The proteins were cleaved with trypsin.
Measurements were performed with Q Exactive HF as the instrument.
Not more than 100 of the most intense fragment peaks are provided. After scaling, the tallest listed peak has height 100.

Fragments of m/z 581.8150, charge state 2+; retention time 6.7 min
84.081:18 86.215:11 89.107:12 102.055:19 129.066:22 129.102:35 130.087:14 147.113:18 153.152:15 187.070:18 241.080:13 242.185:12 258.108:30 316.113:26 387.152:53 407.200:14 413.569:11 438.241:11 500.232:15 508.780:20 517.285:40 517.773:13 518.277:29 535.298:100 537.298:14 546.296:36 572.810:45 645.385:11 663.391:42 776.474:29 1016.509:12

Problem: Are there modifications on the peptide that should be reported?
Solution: No, none.

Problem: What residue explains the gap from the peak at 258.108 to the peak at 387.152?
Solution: The interval measures 129.044 and matches glutamate (E), residue mass 129.043.

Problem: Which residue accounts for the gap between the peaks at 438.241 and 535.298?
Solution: The peaks are 97.057 apart, matching proline (P) with residue mass 97.053.

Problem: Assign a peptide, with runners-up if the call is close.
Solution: AGEELKPGPHK
Assignment confidence: 98%

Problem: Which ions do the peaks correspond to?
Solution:
mz,ion
84.08,immonium K-NH3
102.06,immonium E
129.07,b2
129.10,y1-H2O
130.09,y1-NH3
147.11,y1
187.07,int. GE
242.19,int. LK
258.11,b3
316.11,int. GEE
387.15,b4
438.24,y4
500.23,b5
508.78,y9-H2O^2+
518.28,y5-NH3
535.30,y5
537.30,y10-H2O^2+
546.30,y10^2+
572.81,p-H2O^2+
663.39,y6
776.47,y7
1016.51,b10

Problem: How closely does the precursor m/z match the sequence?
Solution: The theoretical value, m/z 581.8144, yields a relative error of +1.1 ppm.